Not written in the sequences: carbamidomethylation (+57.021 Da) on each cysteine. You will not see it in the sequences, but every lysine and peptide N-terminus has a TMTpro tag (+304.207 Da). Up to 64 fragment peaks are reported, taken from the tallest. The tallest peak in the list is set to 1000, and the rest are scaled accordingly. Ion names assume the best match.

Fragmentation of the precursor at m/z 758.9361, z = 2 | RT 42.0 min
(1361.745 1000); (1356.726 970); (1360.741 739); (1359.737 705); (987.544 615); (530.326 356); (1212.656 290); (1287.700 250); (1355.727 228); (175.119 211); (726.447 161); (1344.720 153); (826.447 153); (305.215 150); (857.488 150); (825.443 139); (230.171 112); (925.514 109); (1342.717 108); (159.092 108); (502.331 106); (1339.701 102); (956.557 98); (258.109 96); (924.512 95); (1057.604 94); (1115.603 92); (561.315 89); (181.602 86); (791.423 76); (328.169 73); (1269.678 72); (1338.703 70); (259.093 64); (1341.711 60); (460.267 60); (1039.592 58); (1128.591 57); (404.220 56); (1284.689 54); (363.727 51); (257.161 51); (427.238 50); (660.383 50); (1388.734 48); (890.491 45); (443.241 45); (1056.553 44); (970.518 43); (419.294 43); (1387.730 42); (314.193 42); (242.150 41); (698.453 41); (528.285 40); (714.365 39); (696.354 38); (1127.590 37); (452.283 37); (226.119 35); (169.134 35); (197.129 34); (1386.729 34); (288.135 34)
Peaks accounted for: [(175.12, "y1 +R"), (460.27, "y3 +WV"), (561.32, "y4 +T"), (660.38, "y5 +V"), (791.42, "y6 +M"), (890.49, "y7 +V"), (987.54, "y8 +P"), (1115.60, "y9 +Q"), (530.33, "b2 +PQ"), (726.45, "b4 +PV"), (857.49, "b5 +M"), (956.56, "b6 +V"), (1057.60, "b7 +T"), (257.16, "y2-NH3"), (443.24, "y3-NH3"), (970.52, "y8-NH3"), (1039.59, "b7-H2O"), (502.33, "a2"), (698.45, "a4"), (328.17, "internal PVM"), (427.24, "internal PVMV"), (528.29, "internal PVMVT"), (714.37, "internal PVMVTW"), (159.09, "immonium W"), (305.22, "whole tag")]
Shortlist:
  PQPVMVTWVR: 99%
Mods: only the fixed ones
Backbone bonds with an ion: 8 of 9
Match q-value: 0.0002
Protein match: Cell adhesion molecule 1 (Cadm1, Q8R5M8)
Measured neutral mass: 1515.858 Da
Stretches of unproven order: W8-V9

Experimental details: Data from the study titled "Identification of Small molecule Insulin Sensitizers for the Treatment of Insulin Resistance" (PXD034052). The sample under study is from Mus musculus. Sample conditions: multiplex: pooled TMTpro-16plex channels of mixed experimental conditions. Digestion was done with trypsin. Instrument: Orbitrap Eclipse (fragmentation by HCD).